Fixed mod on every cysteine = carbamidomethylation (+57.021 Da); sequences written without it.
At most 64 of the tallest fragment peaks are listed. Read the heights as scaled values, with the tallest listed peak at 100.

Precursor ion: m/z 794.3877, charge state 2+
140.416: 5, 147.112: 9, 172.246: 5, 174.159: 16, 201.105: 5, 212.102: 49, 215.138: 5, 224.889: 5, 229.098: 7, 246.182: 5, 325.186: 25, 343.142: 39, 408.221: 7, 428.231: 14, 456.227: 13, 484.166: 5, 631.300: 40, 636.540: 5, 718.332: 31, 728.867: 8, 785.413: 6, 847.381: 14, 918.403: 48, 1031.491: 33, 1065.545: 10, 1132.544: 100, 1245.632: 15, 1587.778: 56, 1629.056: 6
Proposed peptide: MPNITLAESPS[Formyl]GTNK - low / MPNITLAESPSGT[Formyl]NK - very low
Protein match: Acetyl-CoA carboxylase (pod-2, H2L0M0)
Location: 212-226
Precursor neutral mass: 1586.761 Da
Marked peaks for the leading candidate:
147.112  y_1
631.300  y_6
718.332  y_7
847.381  y_8
918.403  y_9
1031.491  y_10
1132.544  y_11
1245.632  y_12
728.867  y_14 2+
229.098  b_2
343.142  b_3
456.227  b_4
201.105  a_2
428.231  a_4
212.102  int PN
215.138  int IT
325.186  int PNI

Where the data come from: The sample was obtained from Caenorhabditis elegans. Conditions of this sample: material: whole worm lysate, RNA bait pulldown; time: gravid adult; medium: NGM plates with E. coli HB101. Enzyme used for proteolysis: trypsin. Instrument for these spectra: Q Exactive. Fragment m/z values are singly charged equivalents where a charge could be assigned, and as recorded otherwise.